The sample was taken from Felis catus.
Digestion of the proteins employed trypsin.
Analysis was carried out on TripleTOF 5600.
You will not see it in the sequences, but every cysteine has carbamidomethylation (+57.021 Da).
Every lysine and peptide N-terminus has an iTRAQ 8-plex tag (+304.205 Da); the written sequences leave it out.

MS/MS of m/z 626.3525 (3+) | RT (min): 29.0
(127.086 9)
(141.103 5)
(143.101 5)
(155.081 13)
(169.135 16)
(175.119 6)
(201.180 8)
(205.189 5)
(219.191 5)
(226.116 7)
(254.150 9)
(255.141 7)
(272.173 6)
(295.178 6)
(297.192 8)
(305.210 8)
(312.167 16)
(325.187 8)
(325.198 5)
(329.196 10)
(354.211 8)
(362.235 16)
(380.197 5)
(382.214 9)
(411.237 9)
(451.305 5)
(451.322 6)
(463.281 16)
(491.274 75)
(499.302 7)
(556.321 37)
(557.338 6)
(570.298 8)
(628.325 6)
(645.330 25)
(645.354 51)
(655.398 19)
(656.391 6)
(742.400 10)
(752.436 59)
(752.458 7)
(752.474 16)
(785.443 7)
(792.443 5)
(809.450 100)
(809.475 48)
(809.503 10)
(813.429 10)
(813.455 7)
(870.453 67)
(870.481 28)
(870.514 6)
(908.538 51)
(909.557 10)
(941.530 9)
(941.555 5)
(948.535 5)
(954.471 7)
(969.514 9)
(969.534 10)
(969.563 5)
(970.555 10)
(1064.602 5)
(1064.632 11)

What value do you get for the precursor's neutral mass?
Computed: 1876.036 Da. Method: (m/z − 1.00728) × 3.

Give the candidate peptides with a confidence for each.
GEPGPAGVVGPVGAVGPR
Match confidence: 0.99
Other possibilities: none close

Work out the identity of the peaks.
127.086 → internal PG-CO
155.081 → internal PG
175.119 → y1+
254.150 → internal VGP
255.141 → y2-NH3+
272.173 → y2+
312.167 → y3-NH3+
325.187 → internal PAGV
329.196 → y3+
362.235 → b1+
380.197 → internal PGPAG
411.237 → y4-NH3+
463.281 → a2+
491.274 → b2+
499.302 → y5+
556.321 → y6+
645.354 → b4+
655.398 → y7+
742.400 → b5+
752.436 → y8+
792.443 → y9-NH3+
809.475 → y9+
813.429 → b6+
870.453 → b7+
908.538 → y10+
969.534 → b8+
1064.632 → y12+

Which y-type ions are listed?
y1, y2, y3, y5, y6, y7, y8, y9, y10 and y12.

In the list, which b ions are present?
b1, b2, b4, b5, b6, b7 and b8.

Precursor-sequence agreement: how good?
The m/z calculates to 626.3564, so the error is -6.2 ppm.